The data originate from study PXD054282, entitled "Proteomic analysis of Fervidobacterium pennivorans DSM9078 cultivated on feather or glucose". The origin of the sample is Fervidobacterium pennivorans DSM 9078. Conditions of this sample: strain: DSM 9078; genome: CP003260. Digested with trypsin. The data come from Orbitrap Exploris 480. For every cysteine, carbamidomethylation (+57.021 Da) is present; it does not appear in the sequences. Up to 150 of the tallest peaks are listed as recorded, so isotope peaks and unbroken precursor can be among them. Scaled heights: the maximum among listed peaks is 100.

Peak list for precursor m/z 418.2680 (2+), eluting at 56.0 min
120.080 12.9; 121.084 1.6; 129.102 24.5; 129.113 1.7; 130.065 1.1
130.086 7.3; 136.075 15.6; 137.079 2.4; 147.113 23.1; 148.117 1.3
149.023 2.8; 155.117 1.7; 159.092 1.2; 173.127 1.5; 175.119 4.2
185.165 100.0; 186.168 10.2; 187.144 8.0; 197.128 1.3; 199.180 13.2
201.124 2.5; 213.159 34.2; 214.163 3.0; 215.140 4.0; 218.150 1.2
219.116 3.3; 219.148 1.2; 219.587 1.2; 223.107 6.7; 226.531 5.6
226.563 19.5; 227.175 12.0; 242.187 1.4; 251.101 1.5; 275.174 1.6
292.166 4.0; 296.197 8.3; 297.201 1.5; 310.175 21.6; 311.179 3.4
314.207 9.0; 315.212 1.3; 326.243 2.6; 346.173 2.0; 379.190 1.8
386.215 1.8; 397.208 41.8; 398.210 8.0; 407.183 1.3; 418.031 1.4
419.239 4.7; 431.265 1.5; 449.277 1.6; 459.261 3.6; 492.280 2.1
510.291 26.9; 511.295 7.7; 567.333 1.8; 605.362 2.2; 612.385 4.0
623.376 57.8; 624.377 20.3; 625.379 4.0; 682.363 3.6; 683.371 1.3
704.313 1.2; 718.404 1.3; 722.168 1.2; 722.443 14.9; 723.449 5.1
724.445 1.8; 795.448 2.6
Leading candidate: LVILSYK
Conf.: 99%
PTMs: none
Error: -0.1 ppm
Bond coverage: 6 of 6
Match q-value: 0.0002
Protein's organism: Fervidobacterium pennivorans
Ion assignments:
y1-H2O 129.102
y1-NH3 130.086
imm Y 136.075
imm Y 13C 137.079
y1 147.113
y1 13C 148.117
int. LS-CO 173.127
a2 185.165
a2 13C 186.168
int. IL-CO 199.180
int. LS 201.124
b2 213.159
b2 13C 214.163
int. SY-CO 223.107
int. IL 227.175
int. SY 251.101
y2-H2O 292.166
int. ILS-H2O 296.197
int. ILS-H2O 13C 297.201
y2 310.175
y2 13C 311.179
int. ILS 314.207
int. ILS 13C 315.212
b3 326.243
y3 397.208
y3 13C 398.210
y4-H2O 492.280
y4 510.291
y4 13C 511.295
y5-H2O 605.362
y5 623.376
y5 13C 624.377
y5 13C2 625.379
y6 722.443
y6 13C 723.449